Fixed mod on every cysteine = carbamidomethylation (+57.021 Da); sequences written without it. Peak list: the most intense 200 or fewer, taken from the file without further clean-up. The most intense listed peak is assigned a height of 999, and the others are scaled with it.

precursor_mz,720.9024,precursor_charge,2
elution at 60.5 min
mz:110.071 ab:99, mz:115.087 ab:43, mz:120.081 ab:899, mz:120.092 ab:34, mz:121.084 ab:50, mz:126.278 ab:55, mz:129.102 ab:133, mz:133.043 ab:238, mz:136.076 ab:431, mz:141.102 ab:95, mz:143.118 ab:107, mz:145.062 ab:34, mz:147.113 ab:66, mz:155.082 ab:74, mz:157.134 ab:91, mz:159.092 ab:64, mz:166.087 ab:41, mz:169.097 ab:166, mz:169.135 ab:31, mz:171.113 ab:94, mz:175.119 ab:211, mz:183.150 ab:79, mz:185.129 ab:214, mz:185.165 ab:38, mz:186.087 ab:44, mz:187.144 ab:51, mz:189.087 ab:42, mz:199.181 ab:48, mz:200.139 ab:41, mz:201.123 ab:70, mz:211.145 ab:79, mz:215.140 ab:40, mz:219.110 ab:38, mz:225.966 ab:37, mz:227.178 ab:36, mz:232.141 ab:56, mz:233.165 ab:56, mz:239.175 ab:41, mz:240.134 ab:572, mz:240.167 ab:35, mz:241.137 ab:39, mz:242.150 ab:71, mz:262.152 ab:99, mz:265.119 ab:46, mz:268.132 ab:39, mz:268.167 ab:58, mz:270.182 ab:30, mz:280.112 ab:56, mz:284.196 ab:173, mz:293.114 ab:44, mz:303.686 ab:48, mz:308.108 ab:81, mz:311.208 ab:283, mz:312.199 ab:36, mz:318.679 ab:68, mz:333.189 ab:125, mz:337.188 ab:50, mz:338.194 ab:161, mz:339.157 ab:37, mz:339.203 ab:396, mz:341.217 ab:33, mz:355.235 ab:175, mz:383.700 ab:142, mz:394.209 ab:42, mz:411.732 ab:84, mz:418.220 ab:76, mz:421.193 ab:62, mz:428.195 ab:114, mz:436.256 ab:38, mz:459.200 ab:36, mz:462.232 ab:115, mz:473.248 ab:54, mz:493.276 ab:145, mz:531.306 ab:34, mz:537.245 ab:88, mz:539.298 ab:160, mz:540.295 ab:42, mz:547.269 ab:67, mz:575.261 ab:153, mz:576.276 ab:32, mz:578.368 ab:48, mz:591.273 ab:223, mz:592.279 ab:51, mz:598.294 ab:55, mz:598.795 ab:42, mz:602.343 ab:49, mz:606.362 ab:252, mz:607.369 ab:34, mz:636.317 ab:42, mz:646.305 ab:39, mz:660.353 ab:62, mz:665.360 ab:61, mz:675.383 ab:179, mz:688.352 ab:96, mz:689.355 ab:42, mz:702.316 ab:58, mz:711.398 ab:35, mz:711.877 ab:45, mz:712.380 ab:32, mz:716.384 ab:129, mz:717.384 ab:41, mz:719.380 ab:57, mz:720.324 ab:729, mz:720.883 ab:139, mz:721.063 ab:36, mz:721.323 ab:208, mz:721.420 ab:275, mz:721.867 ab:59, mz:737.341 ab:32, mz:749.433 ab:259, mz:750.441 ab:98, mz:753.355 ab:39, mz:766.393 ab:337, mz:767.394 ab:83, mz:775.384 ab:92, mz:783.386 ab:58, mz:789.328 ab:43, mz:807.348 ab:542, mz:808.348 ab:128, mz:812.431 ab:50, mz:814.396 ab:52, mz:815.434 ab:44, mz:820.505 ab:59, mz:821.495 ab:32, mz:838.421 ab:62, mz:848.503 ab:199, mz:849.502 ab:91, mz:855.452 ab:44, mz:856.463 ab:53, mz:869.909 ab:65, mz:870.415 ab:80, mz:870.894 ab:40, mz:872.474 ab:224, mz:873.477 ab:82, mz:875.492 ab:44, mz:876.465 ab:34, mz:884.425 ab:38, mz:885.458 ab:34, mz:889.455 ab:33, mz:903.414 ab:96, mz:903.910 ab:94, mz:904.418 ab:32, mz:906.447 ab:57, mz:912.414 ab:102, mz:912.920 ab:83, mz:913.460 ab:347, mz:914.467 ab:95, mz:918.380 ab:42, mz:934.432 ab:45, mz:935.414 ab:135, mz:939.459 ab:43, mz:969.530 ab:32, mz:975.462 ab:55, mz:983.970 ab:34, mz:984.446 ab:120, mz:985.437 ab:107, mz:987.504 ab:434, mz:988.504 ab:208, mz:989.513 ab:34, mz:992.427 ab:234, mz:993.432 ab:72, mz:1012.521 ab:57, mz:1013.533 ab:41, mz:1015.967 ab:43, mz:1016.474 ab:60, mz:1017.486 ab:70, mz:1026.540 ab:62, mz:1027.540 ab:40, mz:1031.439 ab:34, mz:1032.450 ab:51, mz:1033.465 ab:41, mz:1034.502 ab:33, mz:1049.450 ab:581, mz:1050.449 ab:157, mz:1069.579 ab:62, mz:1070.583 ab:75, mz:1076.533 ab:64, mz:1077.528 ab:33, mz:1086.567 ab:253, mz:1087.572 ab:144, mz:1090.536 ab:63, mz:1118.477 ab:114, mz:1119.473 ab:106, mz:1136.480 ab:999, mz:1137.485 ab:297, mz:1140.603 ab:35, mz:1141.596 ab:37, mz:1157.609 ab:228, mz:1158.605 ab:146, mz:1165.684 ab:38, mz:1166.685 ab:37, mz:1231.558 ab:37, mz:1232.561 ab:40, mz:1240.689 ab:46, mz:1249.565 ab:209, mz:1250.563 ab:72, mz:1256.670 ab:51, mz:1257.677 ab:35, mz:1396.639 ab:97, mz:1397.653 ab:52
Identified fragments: 175.119: y1 +R; 232.141: y2 +G; 418.220: y3 +W; 531.306: y4 +L; 602.343: y5 +A; 716.384: y6 +N; 872.474: y8 +GV; 987.504: y9 +D; 1086.567: y10 +V; 1157.609: y11 +A; 1256.670: y12 +V; 185.129: b2 +LA; 284.196: b3 +V; 355.235: b4 +A; 855.452: y8-NH3; 157.134: a2; 159.092: imm(W); 717.384: y6 M+1; 873.477: y8 M+1; 988.504: y9 M+1; 989.513: y9 M+2; 1087.572: y10 M+1; 1158.605: y11 M+1; 1257.677: y12 M+1
Sequence: LAVAVDGVNALWGR - very high, 99%
Modified residues: none
Chemical formula: C65H105N19O18
Theoretical neutral mass: 1439.7885 Da
Matched intensity: 15%
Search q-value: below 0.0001
Measured neutral mass: 1439.790 Da
Order not fixed by the main ion series: L1-A2, G7-V8
Probable co-eluting peptide: RPEGVPLVYESFNWQHGVFVGASM(+15.99)R (4+), giving 537.245: y5; 539.298: b5; 636.317: y6; 749.433: b7; 783.386: y7; 848.503: b8; 1076.533: y10; 1140.603: b10

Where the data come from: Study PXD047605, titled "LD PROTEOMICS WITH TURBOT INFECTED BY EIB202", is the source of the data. This one is from Scophthalmus maximus. Sample details: material: liver lipid droplets; time: 48 hours post-injection; treatment: PBS injection (control). Digested with trypsin. The peptide ions were fragmented by HCD; the mass spectrometer was Q Exactive HF.